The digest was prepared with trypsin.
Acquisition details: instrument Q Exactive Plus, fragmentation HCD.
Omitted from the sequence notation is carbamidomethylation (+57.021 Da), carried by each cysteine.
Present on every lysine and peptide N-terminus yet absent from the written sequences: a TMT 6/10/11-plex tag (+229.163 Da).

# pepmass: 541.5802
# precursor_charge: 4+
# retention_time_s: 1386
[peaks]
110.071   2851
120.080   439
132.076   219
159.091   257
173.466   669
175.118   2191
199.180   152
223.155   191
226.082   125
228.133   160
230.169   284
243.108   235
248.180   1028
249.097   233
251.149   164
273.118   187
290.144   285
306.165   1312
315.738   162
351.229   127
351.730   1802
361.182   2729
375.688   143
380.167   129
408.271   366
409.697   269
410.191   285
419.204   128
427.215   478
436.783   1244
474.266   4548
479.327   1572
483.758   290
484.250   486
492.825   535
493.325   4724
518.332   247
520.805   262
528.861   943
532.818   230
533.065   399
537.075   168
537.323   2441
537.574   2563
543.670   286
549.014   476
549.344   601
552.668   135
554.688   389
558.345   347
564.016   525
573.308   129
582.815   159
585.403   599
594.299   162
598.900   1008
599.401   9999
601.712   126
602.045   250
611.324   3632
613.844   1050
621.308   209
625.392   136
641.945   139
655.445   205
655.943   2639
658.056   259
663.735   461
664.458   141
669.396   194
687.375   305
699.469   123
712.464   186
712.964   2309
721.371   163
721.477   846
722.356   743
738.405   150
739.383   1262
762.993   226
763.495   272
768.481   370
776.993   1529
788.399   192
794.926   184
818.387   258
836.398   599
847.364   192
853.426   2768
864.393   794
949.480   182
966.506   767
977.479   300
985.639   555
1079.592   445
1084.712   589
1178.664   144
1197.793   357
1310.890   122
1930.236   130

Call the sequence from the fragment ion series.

The precursor sits at m/z 541.5802 with charge 4+, so the neutral mass is 2162.292 Da.

y series | from C-terminus | start H2O + H+ (19.018):
y1 175.118: +156.100 = R
y2 290.144: +115.026 = D
y3 361.182: +71.038 = A
y4 474.266: +113.084 = L/I
y5 611.324: +137.058 = H
y6 739.383: +128.059 = Q
y7 853.426: +114.043 = N
y8 966.506: +113.080 = L/I
y9 1079.592: +113.086 = L/I
y10 1178.664: +99.072 = V
Remaining mass between the last y ion and MH+: 984.63 = a stretch of undetermined residues

The b series is read from the N-terminus and starts from a proton (1.007):
b? 985.639: +984.632 = a stretch of undetermined residues
b? 1084.712: +99.073 = V
b? 1197.793: +113.081 = L/I

Reading, N- to C-terminus: <gap 984.632>VLLNQHLADR (unresolved stretches are given as masses). Any L could be I.

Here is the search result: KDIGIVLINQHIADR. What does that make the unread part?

The gap of 984.632 is (+229.16)-K(+229.16)DIGI, calculated 984.637.
Peptide mass: 2162.294 Da (calculated).

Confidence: near certain, 99%
Fragment assignments: 110.071 imm(H); 175.118 y1; 223.155 HI-CO internal; 228.133 IN internal; 230.169 whole tag; 243.108 NQ internal; 251.149 HI internal; 273.118 y2-NH3; 290.144 y2; 306.165 y5²⁺; 351.730 b2²⁺; 361.182 y3; 380.167 NQH internal; 408.271 b3²⁺; 427.215 y7²⁺; 436.783 b4²⁺; 474.266 y4; 483.758 y8²⁺; 493.325 b5²⁺; 537.075 p-H2O⁴⁺; 537.323 p-NH3⁴⁺; 537.574 p-NH3⁴⁺ isotope; 564.016 b11³⁺; 594.299 y5-NH3; 599.401 b7²⁺; 601.712 b12³⁺; 602.045 b12³⁺ isotope; 611.324 y5; 625.392 b13³⁺; 655.943 b8²⁺; 663.735 b14³⁺; 712.964 b9²⁺; 721.371 y6-H2O; 722.356 y6-NH3; 739.383 y6; 768.481 b10-NH3²⁺; 776.993 b10²⁺; 836.398 y7-NH3; 853.426 y7; 949.480 y8-NH3; 966.506 y8; 985.639 b5; 1079.592 y9; 1084.712 b6; 1178.664 y10; 1197.793 b7